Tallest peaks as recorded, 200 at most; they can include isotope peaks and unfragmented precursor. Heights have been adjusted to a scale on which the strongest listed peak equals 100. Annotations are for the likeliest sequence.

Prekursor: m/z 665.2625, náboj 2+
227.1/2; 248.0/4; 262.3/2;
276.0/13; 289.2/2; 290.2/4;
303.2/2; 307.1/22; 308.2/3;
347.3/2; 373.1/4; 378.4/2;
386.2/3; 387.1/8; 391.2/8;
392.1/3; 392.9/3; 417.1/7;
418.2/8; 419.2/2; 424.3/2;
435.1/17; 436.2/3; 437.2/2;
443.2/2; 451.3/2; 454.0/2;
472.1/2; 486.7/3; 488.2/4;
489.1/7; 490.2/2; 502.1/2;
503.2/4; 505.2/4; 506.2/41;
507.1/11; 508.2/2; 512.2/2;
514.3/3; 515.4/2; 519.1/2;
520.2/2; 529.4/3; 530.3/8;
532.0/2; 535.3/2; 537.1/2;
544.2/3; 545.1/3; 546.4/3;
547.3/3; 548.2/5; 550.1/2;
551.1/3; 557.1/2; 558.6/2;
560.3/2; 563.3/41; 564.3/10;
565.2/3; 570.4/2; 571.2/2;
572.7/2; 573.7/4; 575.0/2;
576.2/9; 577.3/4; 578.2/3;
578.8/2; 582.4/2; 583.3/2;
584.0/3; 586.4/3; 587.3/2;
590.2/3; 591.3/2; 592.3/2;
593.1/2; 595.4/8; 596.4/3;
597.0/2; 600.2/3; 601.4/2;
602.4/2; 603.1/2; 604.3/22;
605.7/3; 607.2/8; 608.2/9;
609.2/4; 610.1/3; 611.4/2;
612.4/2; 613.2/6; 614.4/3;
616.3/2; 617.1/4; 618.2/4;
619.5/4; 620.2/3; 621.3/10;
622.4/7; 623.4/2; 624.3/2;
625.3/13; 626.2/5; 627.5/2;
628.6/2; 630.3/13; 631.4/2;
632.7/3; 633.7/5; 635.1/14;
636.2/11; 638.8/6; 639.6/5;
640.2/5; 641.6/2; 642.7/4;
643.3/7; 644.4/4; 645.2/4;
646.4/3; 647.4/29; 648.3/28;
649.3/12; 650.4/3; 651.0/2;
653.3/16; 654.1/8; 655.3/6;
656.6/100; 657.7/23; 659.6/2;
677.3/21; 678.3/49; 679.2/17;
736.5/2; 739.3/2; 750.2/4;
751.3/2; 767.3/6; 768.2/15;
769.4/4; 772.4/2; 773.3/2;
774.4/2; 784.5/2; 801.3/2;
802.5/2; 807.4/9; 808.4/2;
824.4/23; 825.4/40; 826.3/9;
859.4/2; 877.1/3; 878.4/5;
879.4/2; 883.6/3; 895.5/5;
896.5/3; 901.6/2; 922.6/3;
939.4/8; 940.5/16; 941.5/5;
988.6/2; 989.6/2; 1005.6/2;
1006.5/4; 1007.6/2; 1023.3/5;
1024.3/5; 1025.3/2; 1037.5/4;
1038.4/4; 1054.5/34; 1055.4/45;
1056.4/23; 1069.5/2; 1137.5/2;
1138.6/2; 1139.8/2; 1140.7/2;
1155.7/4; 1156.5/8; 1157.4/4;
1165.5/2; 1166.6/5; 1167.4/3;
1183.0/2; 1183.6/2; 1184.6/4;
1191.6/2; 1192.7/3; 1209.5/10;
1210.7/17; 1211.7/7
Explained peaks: b2+ = 276.0, y2-NH3+ = 290.2, y2+ = 307.1, b3-H2O+ = 373.1, b3+ = 391.2, y3+ = 435.1, y3+ M+1 = 436.2, b4+ or y4+ = 506.2, y5+ = 563.3, y5+ M+1 = 564.3, b5+ = 653.3, b5+ M+1 = 654.1, precursor-H2O++ = 656.6, y6+ = 677.3, b6-NH3+ = 750.2, b6-NH3+ M+1 = 751.3, b6+ = 767.3, y7-NH3+ = 807.4, y7-NH3+ M+1 = 808.4, y7+ = 824.4, y8+ = 939.4, b9+ = 1023.3, y9+ = 1054.5
Best hit: C(+71.04)TDDFNGAQC(+57.02)K
Confidence in the match: 90%
Modified residues: propionamide on C1 and carbamidomethylation on C10
Precursor mass error: -1.6 ppm
Matched intensity: 30%
Bond coverage: 7 of 10
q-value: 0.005
Order not shown by the fragments: C1-T2, G7-A8, C10-K11

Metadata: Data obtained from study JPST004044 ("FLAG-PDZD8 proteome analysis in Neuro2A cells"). Sample source (organism): Mus musculus. Sample conditions: strain: Neuro2A; material: cells; extract: FLAG immunoprecipitate. The proteins had been digested by trypsin. The experiment used LTQ Orbitrap as its mass spectrometer. Expect fragment mass errors of up to 0.5 m/z.